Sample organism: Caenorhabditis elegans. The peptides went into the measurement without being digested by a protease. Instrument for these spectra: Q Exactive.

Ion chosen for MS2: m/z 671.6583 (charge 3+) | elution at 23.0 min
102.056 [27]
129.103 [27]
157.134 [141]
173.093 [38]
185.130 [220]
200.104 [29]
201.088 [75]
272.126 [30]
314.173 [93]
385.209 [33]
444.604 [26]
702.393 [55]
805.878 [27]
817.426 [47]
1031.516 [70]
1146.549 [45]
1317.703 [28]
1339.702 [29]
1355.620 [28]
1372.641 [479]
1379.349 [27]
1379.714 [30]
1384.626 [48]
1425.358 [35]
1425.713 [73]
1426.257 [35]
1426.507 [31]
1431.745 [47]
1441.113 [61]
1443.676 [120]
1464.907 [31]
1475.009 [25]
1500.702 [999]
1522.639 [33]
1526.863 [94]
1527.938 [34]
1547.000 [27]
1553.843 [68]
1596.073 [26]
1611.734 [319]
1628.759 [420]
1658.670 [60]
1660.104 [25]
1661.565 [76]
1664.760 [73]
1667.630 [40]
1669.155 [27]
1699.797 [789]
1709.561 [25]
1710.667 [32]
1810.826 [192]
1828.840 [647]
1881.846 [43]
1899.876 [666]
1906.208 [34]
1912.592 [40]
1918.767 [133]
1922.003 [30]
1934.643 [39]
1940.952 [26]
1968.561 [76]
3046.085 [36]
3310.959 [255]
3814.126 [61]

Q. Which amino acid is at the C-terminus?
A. Residue: glutamate (E).

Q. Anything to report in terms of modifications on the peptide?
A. No modifications to list.

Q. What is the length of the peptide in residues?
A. Residues: 18.

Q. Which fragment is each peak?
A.
| m/z | ion |
|---|---|
| 702.393 | y5 |
| 817.426 | y6 |
| 1031.516 | y8 |
| 1146.549 | y9 |
| 1372.641 | y11 |
| 1443.676 | y12 |
| 1500.702 | y13 |
| 1628.759 | y14 |
| 1699.797 | y15 |
| 1828.840 | y16 |
| 1899.876 | y17 |
| 185.130 | b2 |
| 314.173 | b3 |
| 385.209 | b4 |
| 1355.620 | y11-NH3 |
| 1611.734 | y14-NH3 |
| 805.878 | y14-H2O++ |
| 1810.826 | y16-H2O |
| 157.134 | a2 |
| 173.093 | int AE-CO |
| 200.104 | int AQ |
| 201.088 | int AE |
| 272.126 | int AEA |
| 102.056 | immonium E |

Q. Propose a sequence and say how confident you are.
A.
1. IAEAQGAPEDVDDRRELE - confident, 99%